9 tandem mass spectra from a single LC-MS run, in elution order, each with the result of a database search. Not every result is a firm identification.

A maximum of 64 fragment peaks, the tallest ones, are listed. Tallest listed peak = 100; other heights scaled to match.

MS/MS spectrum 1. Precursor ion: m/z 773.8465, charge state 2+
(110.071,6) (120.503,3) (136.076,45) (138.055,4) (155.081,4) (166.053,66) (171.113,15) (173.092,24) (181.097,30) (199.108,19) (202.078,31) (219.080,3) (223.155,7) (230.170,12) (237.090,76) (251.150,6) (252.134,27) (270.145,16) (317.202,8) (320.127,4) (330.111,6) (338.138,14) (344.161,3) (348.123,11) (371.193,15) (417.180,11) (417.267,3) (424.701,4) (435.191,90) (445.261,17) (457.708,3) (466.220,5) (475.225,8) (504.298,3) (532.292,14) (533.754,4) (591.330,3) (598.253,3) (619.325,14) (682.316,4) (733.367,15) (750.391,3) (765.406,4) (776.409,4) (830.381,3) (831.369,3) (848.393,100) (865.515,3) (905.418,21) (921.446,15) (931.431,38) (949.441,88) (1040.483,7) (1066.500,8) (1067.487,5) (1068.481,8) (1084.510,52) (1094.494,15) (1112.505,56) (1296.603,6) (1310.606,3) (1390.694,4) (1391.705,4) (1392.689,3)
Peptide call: [+229.1629]-SQSSNDTYPTAM[+15.9949] (0.99)
Modifications: a TMT 6/10/11-plex tag on the N-terminus and oxidation on M12; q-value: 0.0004; Cleavage: one end was not made by the enzyme
Ion assignments: imm. Y at 136.076, y1+ at 166.053, int PT-CO at 171.113, y2-CH4SO+ at 173.092, int PT-H2O at 181.097, int PT at 199.108, y2-H2O+ at 219.080, whole tag at 230.170, y2+ at 237.090, int PTA-H2O at 252.134, int PTA at 270.145, b1+ at 317.202, y3-H2O+ at 320.127, y3+ at 338.138, y4-CH4SO+ at 371.193, y4-H2O+ at 417.180, a2+ at 417.267, y4+ at 435.191, b2+ at 445.261, a3+ at 504.298, b3+ at 532.292, a4+ at 591.330, y5+ at 598.253, b4+ at 619.325, b5+ at 733.367, b6-H2O+ at 830.381, b6-NH3+ at 831.369, b6+ at 848.393, a7+ at 921.446, b7-H2O+ at 931.431, b7+ at 949.441, a8+ at 1084.510, b8-H2O+ at 1094.494, b8+ at 1112.505, b10+ at 1310.606

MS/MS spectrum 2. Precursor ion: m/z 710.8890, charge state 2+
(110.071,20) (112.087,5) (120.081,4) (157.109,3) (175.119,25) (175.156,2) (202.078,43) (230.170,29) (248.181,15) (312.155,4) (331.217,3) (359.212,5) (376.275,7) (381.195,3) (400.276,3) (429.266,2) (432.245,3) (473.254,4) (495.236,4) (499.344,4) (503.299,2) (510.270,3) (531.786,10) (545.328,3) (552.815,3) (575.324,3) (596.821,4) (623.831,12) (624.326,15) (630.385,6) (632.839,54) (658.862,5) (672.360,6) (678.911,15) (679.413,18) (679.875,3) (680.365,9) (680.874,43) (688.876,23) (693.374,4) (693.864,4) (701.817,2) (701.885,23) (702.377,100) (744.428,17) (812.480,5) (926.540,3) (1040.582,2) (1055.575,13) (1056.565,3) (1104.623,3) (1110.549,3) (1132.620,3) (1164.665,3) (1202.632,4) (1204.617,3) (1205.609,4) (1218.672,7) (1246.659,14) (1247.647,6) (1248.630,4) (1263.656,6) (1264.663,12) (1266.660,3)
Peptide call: [+229.1629]-ENPNVLTINR + a sodium ion in place of a proton (+21.982 Da) (site open) (0.30); or anything else (0.70)
Ion assignments: imm. R-NH3 at 112.087, y1-H2O+ at 157.109, y1+ at 175.119, whole tag at 230.170, b1+ at 381.195, b2+ at 495.236, y4+ at 503.299, parent-H2O++ at 701.885, parent-NH3++ at 702.377, y8+ at 926.540, y9+ at 1040.582, a8+ at 1104.623, b8+ at 1132.620, a9+ at 1218.672, b9+ at 1246.659

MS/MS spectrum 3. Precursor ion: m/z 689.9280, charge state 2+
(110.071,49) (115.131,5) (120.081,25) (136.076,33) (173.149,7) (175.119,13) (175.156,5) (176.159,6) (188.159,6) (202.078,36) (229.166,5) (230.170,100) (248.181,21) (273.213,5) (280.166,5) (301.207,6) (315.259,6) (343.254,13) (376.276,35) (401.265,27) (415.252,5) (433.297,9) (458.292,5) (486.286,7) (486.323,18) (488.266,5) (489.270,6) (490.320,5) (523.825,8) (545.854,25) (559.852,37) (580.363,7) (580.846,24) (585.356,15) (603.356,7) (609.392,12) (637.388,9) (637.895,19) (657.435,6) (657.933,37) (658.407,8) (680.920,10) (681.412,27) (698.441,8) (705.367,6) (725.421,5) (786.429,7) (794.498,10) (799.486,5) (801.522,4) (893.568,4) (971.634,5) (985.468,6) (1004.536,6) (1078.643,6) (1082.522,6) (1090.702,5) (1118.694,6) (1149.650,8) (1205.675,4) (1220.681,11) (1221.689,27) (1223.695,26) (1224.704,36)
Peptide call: [+229.1629]-ANAVLTGFK[+229.1629] (0.99)
Modifications: a TMT 6/10/11-plex tag on the N-terminus and a TMT 6/10/11-plex tag on K9; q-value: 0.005; Cleavage: one end was not made by the enzyme
Ion assignments: imm. F at 120.081, whole tag at 230.170, a1+ at 273.213, b1+ at 301.207, y1+ at 376.276, b2+ at 415.252, a3+ at 458.292, b3+ at 486.286, y3+ at 580.363, b4+ at 585.356, parent-H2O++ at 680.920, y4+ at 681.412, b5+ at 698.441, y5+ at 794.498, b6+ at 799.486, y6+ at 893.568, y8+ at 1078.643

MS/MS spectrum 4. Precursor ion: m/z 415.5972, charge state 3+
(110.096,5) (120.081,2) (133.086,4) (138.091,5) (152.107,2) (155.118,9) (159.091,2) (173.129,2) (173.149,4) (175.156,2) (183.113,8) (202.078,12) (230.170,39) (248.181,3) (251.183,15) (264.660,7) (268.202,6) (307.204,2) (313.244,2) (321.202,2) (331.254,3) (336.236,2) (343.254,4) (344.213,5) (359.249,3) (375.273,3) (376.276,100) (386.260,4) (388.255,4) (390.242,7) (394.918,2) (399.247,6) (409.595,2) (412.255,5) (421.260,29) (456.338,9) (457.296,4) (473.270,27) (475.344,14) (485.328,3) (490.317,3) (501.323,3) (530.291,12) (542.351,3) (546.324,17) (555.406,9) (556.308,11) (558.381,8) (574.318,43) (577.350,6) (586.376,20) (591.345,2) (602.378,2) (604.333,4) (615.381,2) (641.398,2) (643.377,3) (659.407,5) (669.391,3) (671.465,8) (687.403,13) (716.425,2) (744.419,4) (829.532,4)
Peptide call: [+229.1629]-WGTLT[-18.0106]VK[+229.1629] (0.90)
Modifications: a TMT 6/10/11-plex tag on the N-terminus, dehydration on T5 and a TMT 6/10/11-plex tag on K7; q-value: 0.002
Ion assignments: int T[-18.0106]V-CO at 155.118, imm. W at 159.091, int T[-18.0106]V at 183.113, whole tag at 230.170, y4++ at 336.236, y1-NH3+ at 359.249, y1+ at 376.276, a1+ at 388.255, parent-H2O+++ at 409.595, b2+ at 473.270, y2+ at 475.344, a3+ at 546.324, b3-H2O+ at 556.308, y3+ at 558.381, b3+ at 574.318, a4+ at 659.407, b4-H2O+ at 669.391, y4+ at 671.465, b4+ at 687.403, y6+ at 829.532

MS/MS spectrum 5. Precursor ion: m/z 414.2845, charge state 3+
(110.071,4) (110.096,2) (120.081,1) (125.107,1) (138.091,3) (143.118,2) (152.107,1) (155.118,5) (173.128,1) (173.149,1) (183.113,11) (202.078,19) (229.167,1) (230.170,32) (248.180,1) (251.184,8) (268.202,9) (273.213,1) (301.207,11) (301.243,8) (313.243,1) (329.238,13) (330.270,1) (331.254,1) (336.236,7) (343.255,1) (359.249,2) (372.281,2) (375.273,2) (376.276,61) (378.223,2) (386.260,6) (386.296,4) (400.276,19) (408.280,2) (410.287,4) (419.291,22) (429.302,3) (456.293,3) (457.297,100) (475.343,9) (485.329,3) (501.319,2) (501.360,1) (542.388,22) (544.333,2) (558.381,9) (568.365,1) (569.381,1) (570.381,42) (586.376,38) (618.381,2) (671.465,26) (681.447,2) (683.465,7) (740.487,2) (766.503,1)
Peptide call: [+229.1629]-VAGILT[-18.0106]VK[+229.1629] (0.90)
Modifications: a TMT 6/10/11-plex tag on the N-terminus, dehydration on T6 and a TMT 6/10/11-plex tag on K8; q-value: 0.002
Ion assignments: int T[-18.0106]V-CO at 155.118, int T[-18.0106]V at 183.113, whole tag at 230.170, a1+ at 301.243, b1+ at 329.238, y4++ at 336.236, y1-NH3+ at 359.249, a2+ at 372.281, y1+ at 376.276, b2+ at 400.276, parent-H2O+++ at 408.280, a3+ at 429.302, b3+ at 457.297, y2+ at 475.343, a4+ at 542.388, y3+ at 558.381, b4+ at 570.381, y4+ at 671.465, b5+ at 683.465, b6+ at 766.503

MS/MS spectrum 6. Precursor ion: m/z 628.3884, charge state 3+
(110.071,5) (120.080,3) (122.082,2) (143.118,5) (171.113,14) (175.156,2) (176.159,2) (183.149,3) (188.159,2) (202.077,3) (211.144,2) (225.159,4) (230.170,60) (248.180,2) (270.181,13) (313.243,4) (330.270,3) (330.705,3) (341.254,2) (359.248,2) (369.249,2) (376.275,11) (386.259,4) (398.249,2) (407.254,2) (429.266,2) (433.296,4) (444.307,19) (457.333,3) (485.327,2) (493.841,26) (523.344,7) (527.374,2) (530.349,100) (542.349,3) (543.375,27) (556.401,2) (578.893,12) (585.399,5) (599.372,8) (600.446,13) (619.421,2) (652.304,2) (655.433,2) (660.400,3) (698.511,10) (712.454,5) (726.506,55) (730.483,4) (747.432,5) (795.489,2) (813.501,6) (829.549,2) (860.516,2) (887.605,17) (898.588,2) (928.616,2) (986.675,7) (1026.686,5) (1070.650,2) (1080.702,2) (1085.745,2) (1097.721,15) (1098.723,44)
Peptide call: [+229.1629]-AAGIGITPILSHFK[+229.1629] (0.90)
Modifications: a TMT 6/10/11-plex tag on the N-terminus and a TMT 6/10/11-plex tag on K14; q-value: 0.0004; Cleavage: one end was not made by the enzyme
Ion assignments: imm. H at 110.071, imm. F at 120.080, whole tag at 230.170, y3++ at 330.705, y1-NH3+ at 359.248, y1+ at 376.275, b3+ at 429.266, y2+ at 523.344, b4+ at 542.349, b5+ at 599.372, y3+ at 660.400, b6+ at 712.454, y4+ at 747.432, b7-H2O+ at 795.489, b7+ at 813.501, y5+ at 860.516, y7+ at 1070.650

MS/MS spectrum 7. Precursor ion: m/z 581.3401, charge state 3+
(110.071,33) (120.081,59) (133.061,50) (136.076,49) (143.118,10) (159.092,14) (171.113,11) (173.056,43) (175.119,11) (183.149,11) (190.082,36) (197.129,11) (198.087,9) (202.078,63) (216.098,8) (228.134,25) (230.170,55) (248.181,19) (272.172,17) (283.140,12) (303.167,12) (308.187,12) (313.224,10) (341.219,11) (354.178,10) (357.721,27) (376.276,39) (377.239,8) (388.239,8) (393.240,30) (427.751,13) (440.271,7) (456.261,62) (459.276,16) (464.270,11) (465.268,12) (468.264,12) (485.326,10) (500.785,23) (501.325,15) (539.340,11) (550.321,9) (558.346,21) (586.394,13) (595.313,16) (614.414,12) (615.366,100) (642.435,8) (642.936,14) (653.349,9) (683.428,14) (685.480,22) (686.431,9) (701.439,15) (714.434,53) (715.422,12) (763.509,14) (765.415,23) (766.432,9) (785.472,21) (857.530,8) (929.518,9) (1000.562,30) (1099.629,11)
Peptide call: [+229.1629]-GTAVGVASGAVLGGILGN (0.50); or [+229.1629]-GTAVGVASGAVIGGILGN (0.50)
Ion assignments (top candidate): y1+ at 133.061, y2-NH3+ at 173.056, y2+ at 190.082, int ASG-H2O at 198.087, int ASG at 216.098, int AVG at 228.134, whole tag at 230.170, y3+ at 303.167, int GAVL at 341.219, b2+ at 388.239, b3+ at 459.276, b4+ at 558.346, b5+ at 615.366, b6+ at 714.434, b7+ at 785.472, b9+ at 929.518, b10+ at 1000.562, b11+ at 1099.629

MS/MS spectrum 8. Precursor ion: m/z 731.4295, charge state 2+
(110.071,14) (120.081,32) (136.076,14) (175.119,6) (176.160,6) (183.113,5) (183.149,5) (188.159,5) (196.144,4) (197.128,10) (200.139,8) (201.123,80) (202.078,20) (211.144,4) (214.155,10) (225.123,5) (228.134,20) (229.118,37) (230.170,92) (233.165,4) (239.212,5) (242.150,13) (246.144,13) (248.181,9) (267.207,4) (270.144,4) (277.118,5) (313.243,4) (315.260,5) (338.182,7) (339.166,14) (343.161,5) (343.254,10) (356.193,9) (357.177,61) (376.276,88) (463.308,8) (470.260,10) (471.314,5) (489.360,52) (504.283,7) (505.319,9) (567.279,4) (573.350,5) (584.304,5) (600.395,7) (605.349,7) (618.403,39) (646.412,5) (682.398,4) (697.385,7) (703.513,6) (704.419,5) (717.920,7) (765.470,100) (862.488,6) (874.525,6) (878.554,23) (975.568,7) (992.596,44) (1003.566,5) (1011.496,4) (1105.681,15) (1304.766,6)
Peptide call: DIQINIFEIK[+229.1629] (0.99)
Modifications: a TMT 6/10/11-plex tag on K10; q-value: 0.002
Ion assignments: imm. F at 120.081, int IN-CO at 200.139, a2+ at 201.123, int IQ-CO at 214.155, int IN at 228.134, b2+ at 229.118, whole tag at 230.170, int IQ at 242.150, int FE at 277.118, b3-H2O+ at 339.166, int QIN at 356.193, b3+ at 357.177, y1+ at 376.276, b4+ at 470.260, y2+ at 489.360, b5-NH3+ at 567.279, b5+ at 584.304, y3-H2O+ at 600.395, y3+ at 618.403, b6+ at 697.385, y4+ at 765.470, y5+ at 878.554, y6-NH3+ at 975.568, y6+ at 992.596, y7+ at 1105.681

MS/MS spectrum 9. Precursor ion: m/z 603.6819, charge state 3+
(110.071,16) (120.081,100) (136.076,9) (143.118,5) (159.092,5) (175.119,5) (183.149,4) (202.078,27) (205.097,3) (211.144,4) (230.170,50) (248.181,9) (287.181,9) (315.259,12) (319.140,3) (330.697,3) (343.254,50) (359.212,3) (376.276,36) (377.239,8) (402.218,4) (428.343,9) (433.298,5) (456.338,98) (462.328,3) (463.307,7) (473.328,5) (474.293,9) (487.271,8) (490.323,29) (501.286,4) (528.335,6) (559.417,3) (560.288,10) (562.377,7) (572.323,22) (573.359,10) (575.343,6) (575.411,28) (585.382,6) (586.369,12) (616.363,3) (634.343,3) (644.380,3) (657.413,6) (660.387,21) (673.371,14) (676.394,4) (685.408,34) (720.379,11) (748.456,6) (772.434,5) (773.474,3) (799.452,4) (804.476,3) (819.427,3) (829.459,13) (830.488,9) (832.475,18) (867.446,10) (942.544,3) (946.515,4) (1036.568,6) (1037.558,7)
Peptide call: [+229.1629]-GDVALFFGLSGT[-18.0106]GK[+229.1629] (0.80); or [+229.1629]-GDVALFFGLS[-18.0106]GTGK[+229.1629] (0.05); or anything else (0.15)
Ion assignments (top candidate): imm. F at 120.081, whole tag at 230.170, y4++ at 287.181, y5++ at 330.697, y1+ at 376.276, b2+ at 402.218, y2+ at 433.298, b3+ at 501.286, b4+ at 572.323, y4+ at 573.359, a5+ at 657.413, y5+ at 660.387, b5+ at 685.408, y6+ at 773.474, a6+ at 804.476, y7+ at 830.488, b6+ at 832.475, b8+ at 1036.568

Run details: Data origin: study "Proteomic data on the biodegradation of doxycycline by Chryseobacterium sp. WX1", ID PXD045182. Source species: Chryseobacterium sp. P567. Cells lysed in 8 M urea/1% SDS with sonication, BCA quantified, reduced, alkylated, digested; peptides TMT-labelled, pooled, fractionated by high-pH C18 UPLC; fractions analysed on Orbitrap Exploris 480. The sample: strain: WX1; material: cells; time: 24 h; medium: doxycycline degradation medium. The proteins underwent trypsin digestion. Instrument: Orbitrap Exploris 480; fragmentation: HCD.